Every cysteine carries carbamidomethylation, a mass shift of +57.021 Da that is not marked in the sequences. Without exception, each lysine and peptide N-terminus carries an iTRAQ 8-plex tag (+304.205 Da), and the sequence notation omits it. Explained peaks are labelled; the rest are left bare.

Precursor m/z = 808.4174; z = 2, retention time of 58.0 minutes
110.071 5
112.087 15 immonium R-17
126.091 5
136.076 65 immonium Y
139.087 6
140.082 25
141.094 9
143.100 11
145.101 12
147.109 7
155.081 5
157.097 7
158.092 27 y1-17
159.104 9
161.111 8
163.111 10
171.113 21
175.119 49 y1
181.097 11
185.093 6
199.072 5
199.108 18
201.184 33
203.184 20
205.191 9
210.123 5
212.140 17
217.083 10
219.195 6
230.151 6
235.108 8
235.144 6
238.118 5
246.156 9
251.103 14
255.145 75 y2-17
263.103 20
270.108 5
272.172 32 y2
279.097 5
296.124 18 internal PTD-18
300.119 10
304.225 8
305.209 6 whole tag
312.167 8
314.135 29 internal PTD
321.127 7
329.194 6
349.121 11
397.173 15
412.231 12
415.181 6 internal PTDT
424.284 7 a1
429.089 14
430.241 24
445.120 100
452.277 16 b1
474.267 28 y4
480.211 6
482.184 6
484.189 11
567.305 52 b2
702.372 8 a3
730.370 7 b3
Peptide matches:
* FDYVPTDTTPR | 99%
Calculated monoisotopic mass: 1614.8196 Da
Backbone bonds with an ion: 6 of 10
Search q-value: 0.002
Measured neutral mass: 1614.820 Da
Order not fixed by the main ion series: V4-D7

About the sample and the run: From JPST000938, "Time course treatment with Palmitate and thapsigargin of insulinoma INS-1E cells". In terms of species, the sample is from Rattus rattus. The sample: material: INS-1E insulinoma cells; strain: INS-1E. The protein sample was treated with trypsin for digestion. Peptides were fragmented with HCD and the spectra were recorded on LTQ Orbitrap Velos.